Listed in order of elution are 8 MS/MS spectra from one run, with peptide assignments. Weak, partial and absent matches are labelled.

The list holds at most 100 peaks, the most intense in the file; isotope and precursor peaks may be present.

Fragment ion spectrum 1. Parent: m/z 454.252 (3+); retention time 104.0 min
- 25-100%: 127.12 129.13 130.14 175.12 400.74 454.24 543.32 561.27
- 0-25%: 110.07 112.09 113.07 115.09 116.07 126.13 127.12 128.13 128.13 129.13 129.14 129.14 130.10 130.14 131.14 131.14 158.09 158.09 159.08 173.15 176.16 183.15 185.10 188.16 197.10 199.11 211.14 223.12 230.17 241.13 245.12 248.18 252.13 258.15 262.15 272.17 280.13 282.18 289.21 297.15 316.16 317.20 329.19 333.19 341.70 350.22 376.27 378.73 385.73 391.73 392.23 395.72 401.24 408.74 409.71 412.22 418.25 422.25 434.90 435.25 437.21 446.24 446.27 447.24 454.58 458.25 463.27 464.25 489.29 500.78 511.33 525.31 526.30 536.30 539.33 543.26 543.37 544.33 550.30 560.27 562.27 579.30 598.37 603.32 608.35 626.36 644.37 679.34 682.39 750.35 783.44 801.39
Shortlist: {"[+229.1629]-SEN[+0.9840]TRPIASR": "99%"}
Calculated mass: 1359.7309 Da
Matched intensity: 69%
Assigned peaks: 175.12 = y1; 262.15 = y2; 333.19 = y3; 446.27 = y4; 543.32 = y5; 272.17 = y5^2; 350.22 = y6^2; 400.74 = y7^2; 458.25 = y8^2; 317.20 = b1; 446.24 = b2; 561.27 = b3; 409.71 = b5^2; 550.30 = b8^2; 158.09 = y1-NH3; 245.12 = y2-NH3; 316.16 = y3-NH3; 525.31 = y5-H2O; 526.30 = y5-NH3; 682.39 = y6-NH3; 341.70 = y6-NH3^2; 783.44 = y7-NH3; 391.73 = y7-H2O^2; 543.26 = b3-H2O; 801.39 = b5-NH3; 289.21 = a1; 418.25 = a2; 159.08 = internal-AS; 183.15 = internal-PI-CO; 211.14 = internal-PI; 258.15 = internal-TR; 282.18 = internal-PIA; 112.09 = R-NH3 immonium; 230.17 = whole tag; 126.13 = tag reporter; 127.12 = tag reporter; 127.12 = tag reporter; 128.13 = tag reporter; 128.13 = tag reporter; 129.13 = tag reporter; 129.13 = tag reporter; 129.14 = tag reporter; 129.14 = tag reporter; 130.14 = tag reporter; 130.14 = tag reporter; 131.14 = tag reporter; 131.14 = tag reporter; 392.23 = y7-H2O^2 iso1; 401.24 = y7^2 iso1; 447.24 = b2 iso1; 544.33 = y5 iso1; 562.27 = b3 iso1

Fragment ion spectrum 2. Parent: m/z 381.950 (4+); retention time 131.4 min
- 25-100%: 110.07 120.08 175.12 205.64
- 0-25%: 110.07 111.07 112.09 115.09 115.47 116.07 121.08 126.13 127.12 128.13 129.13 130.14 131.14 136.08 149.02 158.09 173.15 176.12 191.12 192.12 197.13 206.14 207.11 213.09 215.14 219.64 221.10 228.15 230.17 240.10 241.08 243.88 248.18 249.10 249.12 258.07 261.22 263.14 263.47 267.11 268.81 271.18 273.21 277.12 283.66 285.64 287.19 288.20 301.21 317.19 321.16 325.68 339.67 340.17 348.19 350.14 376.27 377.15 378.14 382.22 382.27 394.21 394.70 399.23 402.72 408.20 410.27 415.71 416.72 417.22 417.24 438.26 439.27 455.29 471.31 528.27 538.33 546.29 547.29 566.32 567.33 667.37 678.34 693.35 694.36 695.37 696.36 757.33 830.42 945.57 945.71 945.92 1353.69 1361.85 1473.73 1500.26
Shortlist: {"[+229.1629]-AHQEHFEQ[+0.9840]IR": "99%"}
Calculated mass: 1523.7684 Da
Matched intensity: 76%
Assigned peaks: 175.12 = y1; 288.20 = y2; 417.24 = y3; 546.29 = y4; 693.35 = y5; 830.42 = y6; 415.71 = y6^2; 301.21 = b1; 438.26 = b2; 219.64 = b2^2; 566.32 = b3; 283.66 = b3^2; 695.37 = b4; 348.19 = b4^2; 416.72 = b5^2; 158.09 = y1-NH3; 271.18 = y2-NH3; 399.23 = y3-H2O; 528.27 = y4-H2O; 678.34 = b4-NH3; 339.67 = b4-NH3^2; 408.20 = b5-NH3^2; 273.21 = a1; 410.27 = a2; 538.33 = a3; 667.37 = a4; 249.10 = internal-EH-H2O; 249.12 = internal-FE-CO; 267.11 = internal-EH; 277.12 = internal-FE; 110.07 = H immonium; 112.09 = R-NH3 immonium; 120.08 = F immonium; 230.17 = whole tag; 126.13 = tag reporter; 127.12 = tag reporter; 128.13 = tag reporter; 129.13 = tag reporter; 130.14 = tag reporter; 131.14 = tag reporter; 111.07 = H immonium iso1; 121.08 = F immonium iso1; 176.12 = y1 iso1; 340.17 = b4-NH3^2 iso1; 417.22 = b5^2 iso1; 439.27 = b2 iso1; 547.29 = y4 iso1; 567.33 = b3 iso1; 694.36 = y5 iso1; 696.36 = b4 iso1

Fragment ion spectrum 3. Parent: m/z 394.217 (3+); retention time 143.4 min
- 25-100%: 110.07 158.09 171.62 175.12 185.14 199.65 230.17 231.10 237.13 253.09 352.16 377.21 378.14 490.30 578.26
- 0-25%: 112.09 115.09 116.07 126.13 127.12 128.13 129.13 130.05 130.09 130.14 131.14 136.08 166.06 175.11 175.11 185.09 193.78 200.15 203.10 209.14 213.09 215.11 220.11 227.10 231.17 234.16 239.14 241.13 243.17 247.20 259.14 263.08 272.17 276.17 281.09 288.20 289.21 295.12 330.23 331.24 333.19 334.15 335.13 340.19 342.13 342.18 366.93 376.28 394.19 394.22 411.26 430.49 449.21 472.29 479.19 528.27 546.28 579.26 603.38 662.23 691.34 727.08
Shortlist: {"VHDPELLTTR": "99%"}
Calculated mass: 1179.6248 Da
Matched intensity: 65%
Assigned peaks: 175.12 = y1; 276.17 = y2; 377.21 = y3; 490.30 = y4; 603.38 = y5; 237.13 = b2; 352.16 = b3; 449.21 = b4; 578.26 = b5; 691.34 = b6; 158.09 = y1-NH3; 259.14 = y2-NH3; 472.29 = y4-H2O; 334.15 = b3-H2O; 209.14 = a2; 175.11 = internal-TT-CO; 185.09 = internal-DP-CO; 203.10 = internal-TT; 213.09 = internal-DP; 227.10 = internal-PE; 253.09 = internal-HD; 340.19 = internal-PEL; 342.13 = internal-DPE; 479.19 = internal-HDPE; 110.07 = H immonium; 112.09 = R-NH3 immonium; 126.13 = tag reporter; 127.12 = tag reporter; 128.13 = tag reporter; 129.13 = tag reporter; 130.14 = tag reporter; 131.14 = tag reporter; 579.26 = b5 iso1

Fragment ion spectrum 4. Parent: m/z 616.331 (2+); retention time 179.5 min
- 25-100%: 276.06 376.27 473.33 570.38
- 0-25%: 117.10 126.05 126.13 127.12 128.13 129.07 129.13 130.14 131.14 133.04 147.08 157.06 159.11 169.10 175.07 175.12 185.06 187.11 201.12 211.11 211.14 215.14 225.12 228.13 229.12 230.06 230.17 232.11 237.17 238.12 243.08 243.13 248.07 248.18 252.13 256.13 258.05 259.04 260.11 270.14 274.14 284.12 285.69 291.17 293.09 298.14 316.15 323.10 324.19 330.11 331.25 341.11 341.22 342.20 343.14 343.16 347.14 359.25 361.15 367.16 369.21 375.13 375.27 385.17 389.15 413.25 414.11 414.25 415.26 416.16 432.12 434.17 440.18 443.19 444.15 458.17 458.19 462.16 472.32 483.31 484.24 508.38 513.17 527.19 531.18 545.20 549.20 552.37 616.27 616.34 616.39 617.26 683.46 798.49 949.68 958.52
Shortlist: {"SSVC[+57.0215]DIPPK[+229.1629]": "99%"}
Calculated mass: 1230.6481 Da
Matched intensity: 81%
Assigned peaks: 376.27 = y1; 473.33 = y2; 570.38 = y3; 683.46 = y4; 798.49 = y5; 958.52 = y6; 175.07 = b2; 274.14 = b3; 434.17 = b4; 549.20 = b5; 359.25 = y1-NH3; 552.37 = y3-H2O; 157.06 = b2-H2O; 256.13 = b3-H2O; 416.16 = b4-H2O; 531.18 = b5-H2O; 147.08 = a2; 159.11 = internal-SV-CO; 169.10 = internal-SV-H2O; 187.11 = internal-SV; 201.12 = internal-DI-CO; 211.14 = internal-IP; 229.12 = internal-DI; 232.11 = internal-VC[+57.0215]-CO; 248.07 = internal-C[+57.0215]D-CO; 260.11 = internal-VC[+57.0215]; 276.06 = internal-C[+57.0215]D; 347.14 = internal-SVC[+57.0215]; 375.13 = internal-VC[+57.0215]D; 389.15 = internal-C[+57.0215]DI; 462.16 = internal-SVC[+57.0215]D; 133.04 = C(cam) immonium; 230.17 = whole tag; 126.13 = tag reporter; 127.12 = tag reporter; 128.13 = tag reporter; 129.13 = tag reporter; 130.14 = tag reporter; 131.14 = tag reporter

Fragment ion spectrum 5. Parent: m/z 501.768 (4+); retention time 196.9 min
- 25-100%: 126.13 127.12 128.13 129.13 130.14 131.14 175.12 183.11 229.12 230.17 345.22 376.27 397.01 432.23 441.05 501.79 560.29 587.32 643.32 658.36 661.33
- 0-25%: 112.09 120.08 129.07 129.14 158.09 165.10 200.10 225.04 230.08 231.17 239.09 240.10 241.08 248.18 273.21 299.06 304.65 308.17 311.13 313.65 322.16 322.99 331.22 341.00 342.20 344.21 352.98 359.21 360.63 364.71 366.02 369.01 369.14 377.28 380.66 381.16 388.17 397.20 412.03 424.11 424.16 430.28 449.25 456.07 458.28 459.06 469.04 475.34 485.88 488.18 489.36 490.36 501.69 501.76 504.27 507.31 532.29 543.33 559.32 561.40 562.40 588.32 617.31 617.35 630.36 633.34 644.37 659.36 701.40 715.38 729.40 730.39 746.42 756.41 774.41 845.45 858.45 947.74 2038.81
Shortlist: {"[+229.1629]-EVEAAQQEANDNVK[+229.1629] via the M+1 peak": "99%"}
Calculated mass: 2002.0373 Da
Matched intensity: 36%
Assigned peaks: 376.27 = y1; 475.34 = y2; 359.21 = b1; 458.28 = b2; 587.32 = b3; 658.36 = b4; 729.40 = b5; 331.22 = a1; 430.28 = a2; 559.32 = a3; 630.36 = a4; 701.40 = a5; 230.17 = whole tag; 126.13 = tag reporter; 127.12 = tag reporter; 128.13 = tag reporter; 129.13 = tag reporter; 129.14 = tag reporter; 130.14 = tag reporter; 131.14 = tag reporter; 231.17 = whole tag iso1; 377.28 = y1 iso1; 588.32 = b3 iso1; 659.36 = b4 iso1; 730.39 = b5 iso1

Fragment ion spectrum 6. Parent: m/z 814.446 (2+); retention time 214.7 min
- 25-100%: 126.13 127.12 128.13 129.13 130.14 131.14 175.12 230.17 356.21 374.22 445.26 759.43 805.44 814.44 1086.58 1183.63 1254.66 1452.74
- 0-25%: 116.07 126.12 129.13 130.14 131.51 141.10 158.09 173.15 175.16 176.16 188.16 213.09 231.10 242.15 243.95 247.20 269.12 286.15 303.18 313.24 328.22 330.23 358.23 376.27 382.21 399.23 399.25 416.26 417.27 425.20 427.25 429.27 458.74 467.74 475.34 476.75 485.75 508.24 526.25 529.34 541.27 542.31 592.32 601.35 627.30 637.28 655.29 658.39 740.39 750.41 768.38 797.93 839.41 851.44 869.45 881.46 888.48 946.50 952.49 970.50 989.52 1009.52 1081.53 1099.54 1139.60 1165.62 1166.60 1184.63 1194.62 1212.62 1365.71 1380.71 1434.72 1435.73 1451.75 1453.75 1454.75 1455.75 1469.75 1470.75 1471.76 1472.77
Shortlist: unknown

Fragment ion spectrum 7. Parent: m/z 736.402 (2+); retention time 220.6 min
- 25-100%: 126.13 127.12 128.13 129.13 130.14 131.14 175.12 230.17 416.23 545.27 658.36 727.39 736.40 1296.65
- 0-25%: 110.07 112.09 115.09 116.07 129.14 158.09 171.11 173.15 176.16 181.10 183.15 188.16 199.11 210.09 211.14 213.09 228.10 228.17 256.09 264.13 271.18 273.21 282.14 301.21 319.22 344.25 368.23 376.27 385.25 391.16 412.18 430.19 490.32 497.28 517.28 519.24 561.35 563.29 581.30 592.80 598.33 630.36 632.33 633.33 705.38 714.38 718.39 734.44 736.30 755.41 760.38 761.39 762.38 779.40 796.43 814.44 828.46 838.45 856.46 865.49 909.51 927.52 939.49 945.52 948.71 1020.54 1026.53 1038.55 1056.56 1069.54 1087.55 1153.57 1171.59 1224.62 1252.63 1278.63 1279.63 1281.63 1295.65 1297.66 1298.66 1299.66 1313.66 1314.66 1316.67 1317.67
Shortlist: no peptide assigned

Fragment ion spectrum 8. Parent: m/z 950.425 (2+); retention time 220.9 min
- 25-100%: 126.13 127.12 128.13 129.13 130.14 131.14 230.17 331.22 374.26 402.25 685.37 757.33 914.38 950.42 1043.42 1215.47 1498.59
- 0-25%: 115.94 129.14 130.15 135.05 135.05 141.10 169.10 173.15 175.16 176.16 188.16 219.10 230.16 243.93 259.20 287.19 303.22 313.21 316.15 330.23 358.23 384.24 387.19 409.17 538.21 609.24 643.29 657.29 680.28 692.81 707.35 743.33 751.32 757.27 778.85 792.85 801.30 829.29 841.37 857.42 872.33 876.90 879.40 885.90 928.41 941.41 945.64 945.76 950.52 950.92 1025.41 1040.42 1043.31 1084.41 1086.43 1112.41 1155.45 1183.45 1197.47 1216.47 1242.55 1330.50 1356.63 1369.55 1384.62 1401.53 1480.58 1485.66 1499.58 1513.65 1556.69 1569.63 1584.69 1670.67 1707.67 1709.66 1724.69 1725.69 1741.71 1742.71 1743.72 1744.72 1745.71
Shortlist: {"[+229.1629]-TAPADGDEYAAAEAPAE with a sodium ion in place of a proton (+21.982 Da); the site is not settled": "90%"}
Assigned peaks: 219.10 = y2; 316.15 = y3; 387.19 = y4; 538.21 = y5; 609.24 = y6; 680.28 = y7; 751.32 = y8; 914.38 = y9; 1043.42 = y10; 1215.47 = y12; 1330.50 = y13; 1401.53 = y14; 1498.59 = y15; 1569.63 = y16; 331.22 = b1; 402.25 = b2; 685.37 = b5; 857.42 = b7; 1513.65 = b13; 1584.69 = b14; 1025.41 = y10-H2O; 1197.47 = y12-H2O; 1480.58 = y15-H2O; 384.24 = b2-H2O; 303.22 = a1; 374.26 = a2; 1485.66 = a13; 1556.69 = a14; 941.41 = precursor-H2O^2; 950.42 = precursor^2; 141.10 = internal-AP-CO; 169.10 = internal-AP; 230.17 = whole tag; 126.13 = tag reporter; 127.12 = tag reporter; 128.13 = tag reporter; 129.13 = tag reporter; 129.14 = tag reporter; 130.14 = tag reporter; 130.15 = tag reporter; 131.14 = tag reporter; 950.92 = precursor^2 iso1; 1216.47 = y12 iso1; 1499.58 = y15 iso1

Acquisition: In terms of species, the sample is from Chlamydomonas reinhardtii. Flagella proteins separated by SDS-PAGE, in-gel trypsin digestion, TMT 6-plex labelling, high-pH reversed-phase fractionation (8 fractions) or Fe-NTA phosphopeptide enrichment; nanoLC C18 on Q Exactive Plus or Orbitrap Fusion. The protease used was trypsin. MS/MS fragmentation: HCD.